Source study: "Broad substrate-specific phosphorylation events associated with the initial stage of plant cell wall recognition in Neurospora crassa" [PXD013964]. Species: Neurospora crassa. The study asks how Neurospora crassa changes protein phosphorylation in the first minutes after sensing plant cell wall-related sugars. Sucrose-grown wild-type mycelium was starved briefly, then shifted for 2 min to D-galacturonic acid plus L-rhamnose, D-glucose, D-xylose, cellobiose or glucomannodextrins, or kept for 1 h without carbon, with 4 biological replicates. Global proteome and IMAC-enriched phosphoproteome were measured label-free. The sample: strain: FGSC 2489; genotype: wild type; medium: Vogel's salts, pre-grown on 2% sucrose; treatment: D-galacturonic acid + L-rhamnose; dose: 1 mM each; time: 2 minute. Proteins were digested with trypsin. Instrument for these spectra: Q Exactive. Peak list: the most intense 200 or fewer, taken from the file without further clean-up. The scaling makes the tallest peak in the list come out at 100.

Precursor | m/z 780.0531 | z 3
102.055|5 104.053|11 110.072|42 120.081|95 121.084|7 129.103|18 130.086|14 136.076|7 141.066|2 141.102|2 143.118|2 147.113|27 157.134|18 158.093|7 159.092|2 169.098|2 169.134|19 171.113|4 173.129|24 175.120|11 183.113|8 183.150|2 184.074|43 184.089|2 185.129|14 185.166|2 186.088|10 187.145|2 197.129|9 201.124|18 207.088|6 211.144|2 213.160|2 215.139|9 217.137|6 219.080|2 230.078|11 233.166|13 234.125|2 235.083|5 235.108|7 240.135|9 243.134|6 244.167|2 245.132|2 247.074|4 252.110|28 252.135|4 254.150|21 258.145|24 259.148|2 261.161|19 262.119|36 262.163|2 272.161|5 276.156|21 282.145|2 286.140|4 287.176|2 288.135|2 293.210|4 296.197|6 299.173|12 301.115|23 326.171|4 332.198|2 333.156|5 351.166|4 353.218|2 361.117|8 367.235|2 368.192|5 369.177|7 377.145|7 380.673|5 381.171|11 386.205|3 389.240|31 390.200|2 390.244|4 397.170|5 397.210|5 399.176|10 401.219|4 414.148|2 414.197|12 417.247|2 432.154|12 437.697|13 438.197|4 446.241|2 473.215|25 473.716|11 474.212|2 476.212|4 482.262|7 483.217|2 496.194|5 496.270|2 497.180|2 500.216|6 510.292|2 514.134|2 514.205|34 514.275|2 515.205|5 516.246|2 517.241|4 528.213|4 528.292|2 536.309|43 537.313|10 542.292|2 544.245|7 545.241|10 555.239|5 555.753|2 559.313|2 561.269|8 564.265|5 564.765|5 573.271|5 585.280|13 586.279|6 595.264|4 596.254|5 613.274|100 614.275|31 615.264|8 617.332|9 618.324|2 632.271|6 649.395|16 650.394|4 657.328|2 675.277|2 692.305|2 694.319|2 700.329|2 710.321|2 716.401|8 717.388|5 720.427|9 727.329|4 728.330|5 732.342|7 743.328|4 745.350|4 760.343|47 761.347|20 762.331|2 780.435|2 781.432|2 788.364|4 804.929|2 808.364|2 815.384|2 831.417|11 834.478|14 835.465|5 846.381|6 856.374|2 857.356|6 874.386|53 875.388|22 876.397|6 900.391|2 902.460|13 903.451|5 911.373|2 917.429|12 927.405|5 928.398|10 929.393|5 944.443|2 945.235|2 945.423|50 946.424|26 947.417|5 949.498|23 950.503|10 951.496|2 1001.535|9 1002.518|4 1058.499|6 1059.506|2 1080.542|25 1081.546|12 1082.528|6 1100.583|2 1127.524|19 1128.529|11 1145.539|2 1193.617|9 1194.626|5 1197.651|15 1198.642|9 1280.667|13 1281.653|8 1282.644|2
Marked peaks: y1 147.113, y2 276.156, y3 389.240, y4 536.309, y5 649.395, y6 720.427, y7 834.478, y8 949.498, y9 1080.542, y10 1193.617, y11 1280.667, b2 252.110, b3 399.176, b4 514.205, b5 613.274, b6 760.343, b6 2+ 380.673, b7 874.386, b7 2+ 437.697, b8 945.423, b8 2+ 473.215, b9 1058.499, b10 1145.539, b10 2+ 573.271, y1-H2O 129.103, y1-NH3 130.086, y2-H2O 258.145, b2-NH3 235.083, b3-H2O 381.171, b4-H2O 496.194, b4-NH3 497.180, b5-H2O 595.264, b7-H2O 856.374, b7-NH3 857.356, b8-H2O 927.405, b8-NH3 928.398, b10-H2O 1127.524, b10-H2O 2+ 564.265, b10-NH3 2+ 564.765, a5 585.280, a8 917.429, int. AL-CO 157.134, int. NA-CO 158.093, int. LS-CO 173.129, int. LS-H2O 183.113, int. AL 185.129, int. NA 186.088, int. LS 201.124, int. LE-CO 215.139, int. LM-CO 217.137, int. MD-CO 219.080, int. DN 230.078, int. LF-CO 233.166, int. NF-CO 234.125, int. LE 243.134, int. LM 245.132, int. MD 247.074, int. ALS-H2O 254.150, int. LF 261.161, int. NF 262.119, int. ALS 272.161, int. NAL 299.173, int. DNA 301.115, int. ALF 332.198, int. FNA 333.156, int. MDN 361.117, int. NFD 377.145, int. NALS 386.205, int. FLE 390.200, int. DNAL 414.197, int. MDNA 432.154, int. FNAL 446.241, int. NFDV 476.212, immonium E 102.055, immonium M 104.053, immonium H 110.072, immonium F 120.081, immonium F M+1 121.084, y2-H2O M+1 259.148, int. LF M+1 262.163, y3 M+1 390.244, b7 2+ M+1 438.197, b8 2+ M+1 473.716, b4 M+1 515.205, y4 M+1 537.313, a5 M+1 586.279, b5 M+1 614.275, y5 M+1 650.394, b6 M+1 761.347, b7 M+1 875.388, b7 M+2 876.397, b8-NH3 M+1 929.393, b8 M+1 946.424, y8 M+1 950.503, b9 M+1 1059.506, y9 M+1 1081.546, b10-H2O M+1 1128.529, y10 M+1 1194.626
Leading candidate: HNFDVFNALSLMDNALFLEK [0.99]
Modifications: none
Monoisotopic mass: 2337.1464 Da
Mass error: -3.8 ppm
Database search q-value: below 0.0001
From protein: Glycylpeptide N-tetradecanoyltransferase (gtt-1, Q7S3C8)
Position in protein: 505-524